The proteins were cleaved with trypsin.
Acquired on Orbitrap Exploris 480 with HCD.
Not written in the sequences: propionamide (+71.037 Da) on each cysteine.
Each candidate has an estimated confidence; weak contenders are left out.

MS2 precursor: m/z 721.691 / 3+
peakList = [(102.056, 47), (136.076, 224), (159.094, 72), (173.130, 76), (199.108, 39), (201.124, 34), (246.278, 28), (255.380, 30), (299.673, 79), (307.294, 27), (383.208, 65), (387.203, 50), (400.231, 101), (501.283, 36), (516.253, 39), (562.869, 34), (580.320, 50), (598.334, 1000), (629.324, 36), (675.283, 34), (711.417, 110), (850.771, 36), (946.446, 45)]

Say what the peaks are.
102.06 is E immonium; 136.08 is Y immonium; 159.09 is W immonium; 173.13 is a2; 199.11 is int. PT; 201.12 is b2; 299.67 is y5^2; 383.21 is y3-17; 387.20 is b3; 400.23 is y3; 501.28 is y4; 516.25 is b4; 580.32 is y5-18; 598.33 is y5; 629.32 is b5; 711.42 is y6; 946.45 is b8

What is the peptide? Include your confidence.
SIWELMDAVDEYIPTPQR
Conf.: almost certain

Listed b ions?
b2, b3, b4, b5 and b8.

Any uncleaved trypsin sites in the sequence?
No, none.

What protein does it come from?
Elongation factor Tu (tuf, A0A1M6M036, Desulfofundulus thermosubterraneus), residues 193 to 210.

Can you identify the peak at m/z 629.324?
m/z 629.324 is assigned as b5, that is, the first 5 residues (SIWEL), charge 1+.